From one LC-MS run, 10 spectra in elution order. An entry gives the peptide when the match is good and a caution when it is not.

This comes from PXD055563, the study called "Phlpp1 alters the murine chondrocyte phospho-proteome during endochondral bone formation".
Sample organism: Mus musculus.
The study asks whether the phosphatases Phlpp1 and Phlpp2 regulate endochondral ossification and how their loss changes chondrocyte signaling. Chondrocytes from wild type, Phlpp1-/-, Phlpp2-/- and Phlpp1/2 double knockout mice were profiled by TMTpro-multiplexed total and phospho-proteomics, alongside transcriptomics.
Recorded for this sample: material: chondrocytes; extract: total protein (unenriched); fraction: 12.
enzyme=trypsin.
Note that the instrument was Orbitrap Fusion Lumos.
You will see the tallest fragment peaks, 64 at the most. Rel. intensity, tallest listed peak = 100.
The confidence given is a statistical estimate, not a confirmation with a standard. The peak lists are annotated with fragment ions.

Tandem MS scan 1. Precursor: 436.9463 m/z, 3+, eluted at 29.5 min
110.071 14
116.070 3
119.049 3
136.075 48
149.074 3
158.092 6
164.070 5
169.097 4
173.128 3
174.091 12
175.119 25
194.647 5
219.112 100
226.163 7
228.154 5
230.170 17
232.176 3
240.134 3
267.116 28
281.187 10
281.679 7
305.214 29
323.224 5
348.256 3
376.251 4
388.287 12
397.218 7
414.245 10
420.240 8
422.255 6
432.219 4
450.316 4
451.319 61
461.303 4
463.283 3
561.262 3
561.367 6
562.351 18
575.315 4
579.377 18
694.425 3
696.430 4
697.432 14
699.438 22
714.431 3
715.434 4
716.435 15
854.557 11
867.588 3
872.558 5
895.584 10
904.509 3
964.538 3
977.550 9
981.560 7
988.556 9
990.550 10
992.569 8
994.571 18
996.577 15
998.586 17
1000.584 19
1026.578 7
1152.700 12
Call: unidentified

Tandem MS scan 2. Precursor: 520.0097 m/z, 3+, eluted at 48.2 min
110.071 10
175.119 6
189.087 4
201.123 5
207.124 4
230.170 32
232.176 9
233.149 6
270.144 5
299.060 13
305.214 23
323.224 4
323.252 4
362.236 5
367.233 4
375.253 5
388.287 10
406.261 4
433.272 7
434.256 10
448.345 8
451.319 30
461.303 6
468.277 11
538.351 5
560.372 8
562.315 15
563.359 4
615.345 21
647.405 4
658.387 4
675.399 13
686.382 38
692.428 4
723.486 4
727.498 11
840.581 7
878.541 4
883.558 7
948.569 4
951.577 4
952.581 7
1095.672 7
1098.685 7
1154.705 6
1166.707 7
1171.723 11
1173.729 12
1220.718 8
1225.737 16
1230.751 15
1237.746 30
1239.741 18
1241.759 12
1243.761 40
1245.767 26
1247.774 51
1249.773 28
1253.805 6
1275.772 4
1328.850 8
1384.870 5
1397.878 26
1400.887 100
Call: no reliable match

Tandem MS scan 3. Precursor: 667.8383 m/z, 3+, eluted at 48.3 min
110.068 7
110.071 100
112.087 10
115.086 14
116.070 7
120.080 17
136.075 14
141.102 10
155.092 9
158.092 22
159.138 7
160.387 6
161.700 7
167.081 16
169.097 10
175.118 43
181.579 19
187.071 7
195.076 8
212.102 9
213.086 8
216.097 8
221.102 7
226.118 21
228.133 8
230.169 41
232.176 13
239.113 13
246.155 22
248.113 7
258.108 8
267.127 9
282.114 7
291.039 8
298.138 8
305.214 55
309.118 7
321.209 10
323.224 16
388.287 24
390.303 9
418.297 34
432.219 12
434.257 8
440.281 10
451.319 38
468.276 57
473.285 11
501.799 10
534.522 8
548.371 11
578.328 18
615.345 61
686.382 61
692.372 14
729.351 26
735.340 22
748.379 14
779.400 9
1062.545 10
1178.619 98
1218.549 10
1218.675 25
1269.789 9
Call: unknown

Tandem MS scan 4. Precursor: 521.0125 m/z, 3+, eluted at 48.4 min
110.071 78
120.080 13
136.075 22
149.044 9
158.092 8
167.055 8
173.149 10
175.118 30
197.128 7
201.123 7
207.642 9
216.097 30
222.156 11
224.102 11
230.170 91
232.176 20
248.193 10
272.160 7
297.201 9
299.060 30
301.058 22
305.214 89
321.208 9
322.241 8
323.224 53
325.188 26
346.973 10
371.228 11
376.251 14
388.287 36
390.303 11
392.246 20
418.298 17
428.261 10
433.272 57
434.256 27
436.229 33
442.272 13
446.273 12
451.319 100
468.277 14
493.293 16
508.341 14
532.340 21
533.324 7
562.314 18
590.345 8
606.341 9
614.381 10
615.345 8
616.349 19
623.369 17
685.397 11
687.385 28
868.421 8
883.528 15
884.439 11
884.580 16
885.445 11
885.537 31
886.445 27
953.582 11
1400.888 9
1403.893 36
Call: none found

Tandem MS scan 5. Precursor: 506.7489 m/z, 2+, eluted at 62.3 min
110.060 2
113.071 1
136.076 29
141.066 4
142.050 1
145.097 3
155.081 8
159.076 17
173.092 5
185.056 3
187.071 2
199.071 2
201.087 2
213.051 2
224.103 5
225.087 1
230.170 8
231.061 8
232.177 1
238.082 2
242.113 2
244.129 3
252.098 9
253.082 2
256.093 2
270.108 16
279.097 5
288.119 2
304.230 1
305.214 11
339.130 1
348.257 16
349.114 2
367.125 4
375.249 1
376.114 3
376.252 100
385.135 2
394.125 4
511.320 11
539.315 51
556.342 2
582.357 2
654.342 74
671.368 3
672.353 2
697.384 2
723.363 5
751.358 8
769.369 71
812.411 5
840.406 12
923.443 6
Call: unassigned

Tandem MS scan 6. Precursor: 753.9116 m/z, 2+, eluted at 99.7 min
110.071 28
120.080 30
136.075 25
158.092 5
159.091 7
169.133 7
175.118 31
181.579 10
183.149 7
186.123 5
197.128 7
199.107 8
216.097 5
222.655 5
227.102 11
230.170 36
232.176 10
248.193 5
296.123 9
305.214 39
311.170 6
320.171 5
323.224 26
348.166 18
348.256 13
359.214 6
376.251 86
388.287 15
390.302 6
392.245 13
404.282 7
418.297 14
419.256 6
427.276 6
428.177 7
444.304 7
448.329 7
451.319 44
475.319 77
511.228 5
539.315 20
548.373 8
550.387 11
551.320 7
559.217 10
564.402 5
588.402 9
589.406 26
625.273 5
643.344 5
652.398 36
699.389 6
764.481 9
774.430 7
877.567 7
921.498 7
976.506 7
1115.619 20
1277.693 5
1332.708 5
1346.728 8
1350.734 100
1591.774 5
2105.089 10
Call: no confident match

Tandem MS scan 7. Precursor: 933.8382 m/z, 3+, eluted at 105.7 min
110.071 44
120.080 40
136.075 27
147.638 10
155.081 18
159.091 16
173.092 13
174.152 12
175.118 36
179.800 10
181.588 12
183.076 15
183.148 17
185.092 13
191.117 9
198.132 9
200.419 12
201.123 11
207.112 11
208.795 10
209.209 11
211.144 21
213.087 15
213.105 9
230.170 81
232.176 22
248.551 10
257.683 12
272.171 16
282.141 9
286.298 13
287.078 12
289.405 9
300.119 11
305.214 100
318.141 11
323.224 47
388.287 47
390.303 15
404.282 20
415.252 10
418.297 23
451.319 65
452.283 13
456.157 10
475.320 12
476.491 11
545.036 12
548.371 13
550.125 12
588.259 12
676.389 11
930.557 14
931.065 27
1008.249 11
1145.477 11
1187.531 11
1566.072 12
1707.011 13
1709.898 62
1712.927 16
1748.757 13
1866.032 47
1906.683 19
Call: unidentified

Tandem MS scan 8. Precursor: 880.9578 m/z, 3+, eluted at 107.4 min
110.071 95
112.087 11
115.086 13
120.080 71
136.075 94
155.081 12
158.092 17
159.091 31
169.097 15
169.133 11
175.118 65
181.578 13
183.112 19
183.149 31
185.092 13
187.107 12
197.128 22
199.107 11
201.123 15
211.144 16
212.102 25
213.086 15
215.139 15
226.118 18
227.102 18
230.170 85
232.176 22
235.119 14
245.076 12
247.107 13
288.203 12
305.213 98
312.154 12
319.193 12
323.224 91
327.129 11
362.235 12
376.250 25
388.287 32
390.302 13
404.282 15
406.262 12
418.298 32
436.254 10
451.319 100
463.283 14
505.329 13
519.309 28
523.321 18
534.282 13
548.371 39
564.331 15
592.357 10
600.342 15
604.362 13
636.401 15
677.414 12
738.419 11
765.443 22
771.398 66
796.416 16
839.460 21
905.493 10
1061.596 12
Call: no confident match

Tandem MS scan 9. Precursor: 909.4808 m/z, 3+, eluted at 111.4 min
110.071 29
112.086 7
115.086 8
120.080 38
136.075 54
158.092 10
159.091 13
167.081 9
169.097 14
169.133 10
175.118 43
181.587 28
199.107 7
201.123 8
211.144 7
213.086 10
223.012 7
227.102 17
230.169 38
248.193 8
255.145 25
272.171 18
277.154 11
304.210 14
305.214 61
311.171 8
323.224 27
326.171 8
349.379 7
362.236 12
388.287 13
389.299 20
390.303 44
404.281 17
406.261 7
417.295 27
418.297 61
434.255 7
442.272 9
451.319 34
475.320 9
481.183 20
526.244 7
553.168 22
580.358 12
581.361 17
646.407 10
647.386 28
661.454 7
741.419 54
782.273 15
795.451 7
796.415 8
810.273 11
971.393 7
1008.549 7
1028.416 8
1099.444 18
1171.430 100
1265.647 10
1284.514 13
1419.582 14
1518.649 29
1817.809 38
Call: none found

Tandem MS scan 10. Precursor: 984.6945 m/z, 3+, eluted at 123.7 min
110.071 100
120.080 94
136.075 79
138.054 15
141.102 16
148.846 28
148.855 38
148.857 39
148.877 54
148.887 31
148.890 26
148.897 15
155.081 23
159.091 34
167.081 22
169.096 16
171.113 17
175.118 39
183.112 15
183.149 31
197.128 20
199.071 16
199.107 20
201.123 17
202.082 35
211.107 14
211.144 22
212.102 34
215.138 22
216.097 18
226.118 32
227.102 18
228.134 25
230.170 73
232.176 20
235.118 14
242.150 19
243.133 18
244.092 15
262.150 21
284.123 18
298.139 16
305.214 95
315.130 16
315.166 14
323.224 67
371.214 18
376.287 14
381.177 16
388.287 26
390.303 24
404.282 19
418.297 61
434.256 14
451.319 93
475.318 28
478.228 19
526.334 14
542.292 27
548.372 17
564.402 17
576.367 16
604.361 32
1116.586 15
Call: not identified